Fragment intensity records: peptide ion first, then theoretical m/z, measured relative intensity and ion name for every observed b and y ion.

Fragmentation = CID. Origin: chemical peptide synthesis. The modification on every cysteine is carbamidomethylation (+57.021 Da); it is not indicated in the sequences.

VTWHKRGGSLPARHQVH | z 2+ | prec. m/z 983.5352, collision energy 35
723.9075 <59> b13(2+)
790.4374 <59> y14(2+)
808.4576 <118> b6
844.4537 <118> y7
856.4662 <294> b15(2+)
865.4791 <294> b7
883.4771 <235> y15(2+)
906.0004 <999> b16(2+)
922.5006 <59> b8
934.0010 <235> y16(2+)
1122.6167 <118> b10
1158.6127 <235> y11

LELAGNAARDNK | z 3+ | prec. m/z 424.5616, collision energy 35
243.1339 <150> b2
261.1557 <40> y2
356.2180 <20> b3
458.7334 <110> y9(2+)
506.2645 <30> b10(2+)
515.2755 <999> y10(2+)
579.7968 <90> y11(2+)

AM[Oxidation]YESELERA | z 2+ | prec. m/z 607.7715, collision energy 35
219.0798 <170> b2
246.1561 <140> y2
375.1987 <190> y3
382.1431 <130> b3
488.2827 <200> y4
498.7353 <50> y8(2+)
511.1857 <210> b4
563.2477 <679> b9(2+)
572.2530 <100> y9(2+)
598.2177 <150> b5
617.3253 <100> y5
704.3574 <470> y6
727.2603 <60> b6
833.4000 <280> y7
840.3444 <80> b7
969.3870 <100> b8
996.4633 <999> y8

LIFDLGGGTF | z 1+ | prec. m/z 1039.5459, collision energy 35
381.1768 <12> y4
438.1983 <58> y5
489.2708 <128> b4
551.2824 <197> y6
602.3548 <349> b5
659.3763 <314> b6
666.3093 <186> y7
716.3978 <279> b7
773.4192 <418> b8
813.3777 <465> y8
874.4669 <999> b9

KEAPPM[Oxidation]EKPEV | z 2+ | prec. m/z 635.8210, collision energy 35
258.1448 <85> b2
329.1819 <542> b3
344.1816 <626> y3
374.6809 <34> y6(2+)
423.2073 <68> y7(2+)
426.2347 <68> b4
471.7337 <440> y8(2+)
472.2766 <356> y4
507.2522 <169> y9(2+)
512.7603 <102> b9(2+)
523.2875 <85> b5
571.7736 <85> y10(2+)
577.2816 <593> b10(2+)
601.3192 <169> y5
670.3229 <102> b6
748.3546 <51> y6
799.3655 <220> b7
845.4073 <254> y7
927.4604 <982> b8
942.4601 <999> y8
1013.4972 <610> y9
1024.5132 <34> b9
1142.5398 <203> y10
1153.5558 <34> b10

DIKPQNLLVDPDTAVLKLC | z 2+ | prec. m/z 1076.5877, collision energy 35
420.2275 <70> y3
454.2660 <20> b4
533.3116 <70> y4
566.2894 <40> y10(2+)
582.3246 <20> b5
632.3800 <30> y5
696.3675 <30> b6
703.4171 <30> y6
725.3828 <60> b13(2+)
760.9014 <20> b14(2+)
804.4648 <170> y7
809.4516 <90> b7
810.4356 <70> b15(2+)
866.9776 <40> b16(2+)
898.4847 <240> y16(2+)
919.4918 <20> y8
922.5356 <70> b8
931.0251 <30> b17(2+)
962.5322 <160> y17(2+)
987.5671 <400> b18(2+)
1016.5445 <999> y9
1019.0743 <340> y18(2+)
1021.6041 <250> b9
1131.5714 <210> y10
1136.6310 <769> b10
1230.6399 <90> y11
1233.6837 <20> b11
1343.7239 <100> y12
1348.7107 <130> b12
1449.7584 <10> b13
1456.8080 <30> y13
1520.7955 <30> b14
1570.8510 <20> y14
1619.8639 <100> b15
1732.9480 <70> b16
1795.9623 <150> y16